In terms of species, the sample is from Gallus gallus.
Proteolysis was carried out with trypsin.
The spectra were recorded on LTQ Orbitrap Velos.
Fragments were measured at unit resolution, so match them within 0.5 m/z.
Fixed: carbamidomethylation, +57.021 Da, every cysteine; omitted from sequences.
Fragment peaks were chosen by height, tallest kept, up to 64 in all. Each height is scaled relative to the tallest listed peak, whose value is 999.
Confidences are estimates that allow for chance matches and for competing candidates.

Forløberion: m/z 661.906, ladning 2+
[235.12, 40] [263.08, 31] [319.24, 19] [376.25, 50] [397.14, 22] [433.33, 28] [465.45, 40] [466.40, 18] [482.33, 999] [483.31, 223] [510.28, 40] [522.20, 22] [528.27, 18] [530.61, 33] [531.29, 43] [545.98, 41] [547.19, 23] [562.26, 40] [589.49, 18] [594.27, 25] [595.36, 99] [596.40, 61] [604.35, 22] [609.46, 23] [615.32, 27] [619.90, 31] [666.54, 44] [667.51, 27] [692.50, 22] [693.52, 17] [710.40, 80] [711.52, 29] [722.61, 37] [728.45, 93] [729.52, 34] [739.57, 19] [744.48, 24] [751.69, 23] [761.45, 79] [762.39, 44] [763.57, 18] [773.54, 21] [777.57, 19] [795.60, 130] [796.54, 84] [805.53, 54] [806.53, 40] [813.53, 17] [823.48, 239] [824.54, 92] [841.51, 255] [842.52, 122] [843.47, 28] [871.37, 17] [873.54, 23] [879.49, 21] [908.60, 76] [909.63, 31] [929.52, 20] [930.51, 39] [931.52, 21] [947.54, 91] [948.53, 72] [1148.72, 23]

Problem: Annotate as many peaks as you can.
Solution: {"482.33": "y4", "483.31": "y4 13C", "510.28": "b5-H2O", "595.36": "y5", "666.54": "y6", "710.40": "b7-H2O", "711.52": "b7-H2O 13C", "728.45": "b7", "729.52": "b7 13C", "795.60": "y7", "796.54": "y7 13C", "823.48": "b8-H2O", "824.54": "b8-H2O 13C", "841.51": "b8", "842.52": "b8 13C", "908.60": "y8", "909.63": "y8 13C", "1148.72": "b11"}

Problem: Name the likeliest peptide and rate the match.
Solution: LTSILEAIPPIR, almost certain

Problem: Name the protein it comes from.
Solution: GMP reductase (GMPR2, A0A8V0Y9S7), residues 113 to 124 (not unique: other genes encoding it, 1).

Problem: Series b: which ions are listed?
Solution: b7, b8 and b11.

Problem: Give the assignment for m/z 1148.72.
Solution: Peak m/z 1148.72 -> b11: the first 11 residues (LTSILEAIPPI), charge 1+.